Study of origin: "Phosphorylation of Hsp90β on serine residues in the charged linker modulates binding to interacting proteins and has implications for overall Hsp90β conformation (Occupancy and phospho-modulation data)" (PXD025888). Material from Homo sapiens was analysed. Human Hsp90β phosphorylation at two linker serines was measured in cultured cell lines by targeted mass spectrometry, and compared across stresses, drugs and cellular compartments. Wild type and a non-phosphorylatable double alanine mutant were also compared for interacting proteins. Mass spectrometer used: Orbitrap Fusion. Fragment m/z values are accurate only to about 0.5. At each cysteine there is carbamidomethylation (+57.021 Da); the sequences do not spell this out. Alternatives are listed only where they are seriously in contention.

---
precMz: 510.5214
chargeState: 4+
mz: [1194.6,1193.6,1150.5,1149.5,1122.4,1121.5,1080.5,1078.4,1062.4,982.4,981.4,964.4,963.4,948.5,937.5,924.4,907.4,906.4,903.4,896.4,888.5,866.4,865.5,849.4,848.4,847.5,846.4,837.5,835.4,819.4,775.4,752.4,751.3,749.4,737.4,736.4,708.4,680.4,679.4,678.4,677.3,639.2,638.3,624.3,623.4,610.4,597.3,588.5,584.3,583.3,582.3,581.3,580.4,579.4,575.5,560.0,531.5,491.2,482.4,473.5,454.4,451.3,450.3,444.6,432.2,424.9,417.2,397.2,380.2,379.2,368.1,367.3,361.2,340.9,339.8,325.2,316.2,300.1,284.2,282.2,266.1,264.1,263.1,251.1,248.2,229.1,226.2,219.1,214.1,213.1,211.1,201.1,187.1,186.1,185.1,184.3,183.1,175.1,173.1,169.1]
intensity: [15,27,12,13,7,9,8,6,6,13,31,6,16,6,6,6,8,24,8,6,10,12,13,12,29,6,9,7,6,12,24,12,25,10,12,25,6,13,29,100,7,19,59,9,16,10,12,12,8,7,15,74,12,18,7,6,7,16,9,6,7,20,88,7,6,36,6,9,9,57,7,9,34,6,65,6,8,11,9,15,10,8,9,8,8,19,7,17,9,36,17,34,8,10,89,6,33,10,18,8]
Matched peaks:
185.1 y1
213.1 b2
282.2 y2
284.2 b3
339.8 y6²⁺
361.2 y3-H2O
367.3 b7²⁺
379.2 y3
380.2 y3 iso1
432.2 y4-H2O
450.3 y4
451.3 y4 iso1
579.4 b5
581.3 y5
582.3 y5 iso1
588.5 b12-H2O²⁺
597.3 b12²⁺
678.4 y6
679.4 y6 iso1
749.4 y7
846.4 y8
847.5 y8 iso1
903.4 y9
948.5 b9
963.4 y19²⁺
1193.6 b12
1194.6 b12 iso1
Candidate peptides:
* IVAER(+10)PGTNSTGPAPMAPPR(+10), probability 99%
PTMs: a heavy SILAC label on R5 and a heavy SILAC label on R20; Protein match: Transcription intermediary factor 1-beta (TRIM28, Q13263); Residues: 408-427; Taxon: Homo sapiens; Order taken from the database: E4-R5, P6-G7, T8-N9, S10-T11